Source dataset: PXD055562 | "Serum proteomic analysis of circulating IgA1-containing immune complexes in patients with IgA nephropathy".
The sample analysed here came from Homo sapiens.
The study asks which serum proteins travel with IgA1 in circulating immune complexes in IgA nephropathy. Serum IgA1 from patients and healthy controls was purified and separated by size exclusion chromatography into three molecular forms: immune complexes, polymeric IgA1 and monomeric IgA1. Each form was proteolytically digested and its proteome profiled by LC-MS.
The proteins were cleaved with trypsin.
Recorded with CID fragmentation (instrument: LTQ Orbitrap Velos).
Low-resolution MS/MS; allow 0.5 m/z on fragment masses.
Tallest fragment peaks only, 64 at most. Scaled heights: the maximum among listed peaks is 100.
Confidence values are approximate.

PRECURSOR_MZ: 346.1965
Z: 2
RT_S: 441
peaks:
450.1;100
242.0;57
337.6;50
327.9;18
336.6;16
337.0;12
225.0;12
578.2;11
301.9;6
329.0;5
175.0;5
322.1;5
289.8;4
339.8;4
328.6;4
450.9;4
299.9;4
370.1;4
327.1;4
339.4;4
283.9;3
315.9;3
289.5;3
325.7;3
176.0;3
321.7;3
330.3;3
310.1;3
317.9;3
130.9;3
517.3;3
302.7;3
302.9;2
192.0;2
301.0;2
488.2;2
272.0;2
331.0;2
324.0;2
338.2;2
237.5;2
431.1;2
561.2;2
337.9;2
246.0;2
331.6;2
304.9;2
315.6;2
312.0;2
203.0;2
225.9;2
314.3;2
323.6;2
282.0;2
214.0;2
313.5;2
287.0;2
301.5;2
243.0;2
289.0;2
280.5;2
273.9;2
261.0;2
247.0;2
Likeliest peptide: GAILCSK (doubtful)
Measured neutral mass: 690.378 Da
Fragment ions: 450.1 = y4, 242.0 = b3 +GAI, 337.6 = precursor-H2O++